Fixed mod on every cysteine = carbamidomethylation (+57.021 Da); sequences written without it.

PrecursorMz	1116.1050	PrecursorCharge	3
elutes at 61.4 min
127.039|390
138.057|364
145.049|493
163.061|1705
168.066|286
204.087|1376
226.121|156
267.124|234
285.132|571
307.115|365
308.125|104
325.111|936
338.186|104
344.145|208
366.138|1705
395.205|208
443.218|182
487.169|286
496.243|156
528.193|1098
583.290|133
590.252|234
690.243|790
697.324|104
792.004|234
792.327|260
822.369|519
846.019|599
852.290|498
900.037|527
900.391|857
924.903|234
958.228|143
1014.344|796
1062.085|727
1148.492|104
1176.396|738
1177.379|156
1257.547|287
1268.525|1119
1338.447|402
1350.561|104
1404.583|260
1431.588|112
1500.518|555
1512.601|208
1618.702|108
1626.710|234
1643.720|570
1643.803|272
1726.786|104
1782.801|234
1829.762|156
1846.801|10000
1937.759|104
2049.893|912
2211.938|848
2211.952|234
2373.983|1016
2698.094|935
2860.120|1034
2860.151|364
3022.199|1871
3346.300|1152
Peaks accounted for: 138.057 = HexNAc fragment, 168.066 = HexNAc-2H2O, 204.087 = HexNAc, 338.186 = y(2), 344.145 = b(3), 366.138 = HexHexNAc, 395.205 = y(3), 443.218 = b(4), 496.243 = y(4), 528.193 = Hex2HexNAc, 583.290 = y(5), 590.252 = b(5), 697.324 = y(6), 792.004 = Y4+++, 822.369 = Y0++, 846.019 = Y5+++, 1148.492 = b(10), 1268.525 = Y5++, 1643.720 = Y0, 1846.801 = Y1, 2049.893 = Y2, 2211.938 = Y3, 2373.983 = Y4
Shortlist:
- DIDVM(ox)DELN(HexNAc2Hex8)STGYR [0.90]
Elemental formula: C131H212N20O78S
Calculated mass: 3345.2958 Da
Neutral mass: 3345.293 Da
Order not fixed by the main ion series: D1-D3, D6-L8, Y13-R14

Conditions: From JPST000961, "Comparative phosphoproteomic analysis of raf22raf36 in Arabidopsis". The biological source of the sample is Arabidopsis thaliana. Proteolysis: trypsin. MS instrument: TripleTOF 5600.